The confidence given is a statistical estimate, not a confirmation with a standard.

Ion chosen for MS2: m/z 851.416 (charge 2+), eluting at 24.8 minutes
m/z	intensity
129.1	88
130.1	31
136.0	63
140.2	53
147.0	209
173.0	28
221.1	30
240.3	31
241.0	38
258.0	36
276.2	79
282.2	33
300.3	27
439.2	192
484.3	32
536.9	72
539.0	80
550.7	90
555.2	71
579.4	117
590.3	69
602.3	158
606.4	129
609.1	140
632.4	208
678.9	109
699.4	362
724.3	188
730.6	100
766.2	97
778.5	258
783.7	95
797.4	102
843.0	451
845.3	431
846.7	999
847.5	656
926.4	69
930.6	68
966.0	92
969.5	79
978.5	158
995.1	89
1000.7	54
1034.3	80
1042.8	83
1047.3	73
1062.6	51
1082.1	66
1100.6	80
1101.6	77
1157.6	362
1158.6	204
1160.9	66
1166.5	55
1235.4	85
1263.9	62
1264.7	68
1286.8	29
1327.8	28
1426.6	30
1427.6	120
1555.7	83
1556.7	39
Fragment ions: 147.0 = y1+ +K; 276.2 = y2+ +E; 439.2 = y3+ +Y; 602.3 = y4+ +Y; 978.5 = y8+; 724.3 = b6+; 1100.6 = b10+; 550.7 = b10++; 632.4 = b11++ +Y; 1426.6 = b12+ +Y; 1555.7 = b13+ +E; 778.5 = b13++; 129.1 = y1-H2O+; 258.0 = y2-H2O+; 136.0 = imm(Y); 1556.7 = b13+ 13C
Proposed sequence: TIRTHDVGGYYYEK
Match probability: 90%
Lower-ranked matches: none in contention
PTMs: none | Calculated monoisotopic mass: 1700.8158 Da | Intensity explained: 24% | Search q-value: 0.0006 | Protein's organism: Mus musculus | Measured neutral mass: 1700.817 Da | Residues the ladder does not order: T1-D6, V7-Y10

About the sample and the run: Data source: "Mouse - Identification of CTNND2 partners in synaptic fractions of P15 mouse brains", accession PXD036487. This one is from Mus musculus. Recorded for this sample: strain: Swiss; material: brain synaptic membrane fraction; time: postnatal day 15. Proteins were cut into peptides with trypsin. Mass spectrometer Orbitrap Fusion, fragmentation HCD. Fragment masses are of low resolution, good to about 0.5 m/z.